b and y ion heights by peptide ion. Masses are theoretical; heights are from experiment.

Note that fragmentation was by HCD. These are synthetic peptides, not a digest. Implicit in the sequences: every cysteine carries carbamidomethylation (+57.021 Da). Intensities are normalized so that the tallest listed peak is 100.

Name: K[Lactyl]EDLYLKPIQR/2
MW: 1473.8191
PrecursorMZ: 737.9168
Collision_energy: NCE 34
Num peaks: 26
175.12 16 y1
303.18 7 y2
321.21 1 y5 2+
330.17 21 b2
377.75 1 y6 2+
416.26 2 y3
445.19 73 b3
459.28 2 y7 2+
513.31 100 y4
515.82 6 y8 2+
530.29 14 b8 2+
558.28 18 b4
573.34 8 y9 2+
637.86 5 y10 2+
641.41 50 y5
721.34 10 b5
754.49 57 y6
834.42 3 b6
917.56 65 y7
962.52 1 b7
1030.64 22 y8
1059.57 1 b8
1145.67 45 y9
1172.66 1 b9
1274.71 15 y10
1300.71 1 b10

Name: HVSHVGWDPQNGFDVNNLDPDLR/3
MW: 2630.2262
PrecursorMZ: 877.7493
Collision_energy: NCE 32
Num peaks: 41
175.12 100 y1
231.12 1 b4 2+
237.13 8 b2
288.20 36 y2
324.17 4 b3
402.20 4 b7 2+
403.23 5 y3
459.71 14 b8 2+
461.23 6 b4
500.28 40 y4
528.28 22 y9 2+
560.29 9 b5
572.27 14 b10 2+
615.31 7 y5
617.32 2 b6
629.29 7 b11 2+
657.80 3 b12 2+
687.84 1 y12 2+
728.39 7 y6
744.86 3 y13 2+
788.85 7 b14 2+
803.39 5 b7
842.44 4 y7
895.41 1 b16 2+
918.42 31 b8
956.48 12 y8
1015.47 1 b9
1055.55 3 y9
1066.48 2 b19 2+
1143.53 4 b10
1154.54 1 y20 2+
1170.57 4 y10
1172.52 1 b21 2+
1257.58 2 b11
1314.60 1 b12
1317.64 1 y11
1374.66 3 y12
1461.67 1 b13
1576.69 1 b14
1616.77 1 y14
1828.85 1 y16

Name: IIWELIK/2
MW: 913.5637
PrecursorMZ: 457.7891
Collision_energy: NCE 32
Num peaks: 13
147.11 14 y1
227.18 24 b2
260.20 14 y2
344.71 1 y5 2+
373.28 18 y3
401.25 2 y6 2+
413.25 1 b3
502.32 11 y4
542.30 14 b4
655.38 2 b5
688.40 100 y5
768.47 1 b6
801.49 25 y6

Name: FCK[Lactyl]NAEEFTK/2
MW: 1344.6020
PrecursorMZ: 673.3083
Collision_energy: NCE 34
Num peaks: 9
147.11 30 y1
248.16 38 y2
395.23 35 y3
519.76 4 y8 2+
524.27 34 y4
653.31 27 y5
724.35 41 y6
838.39 89 y7
1038.51 100 y8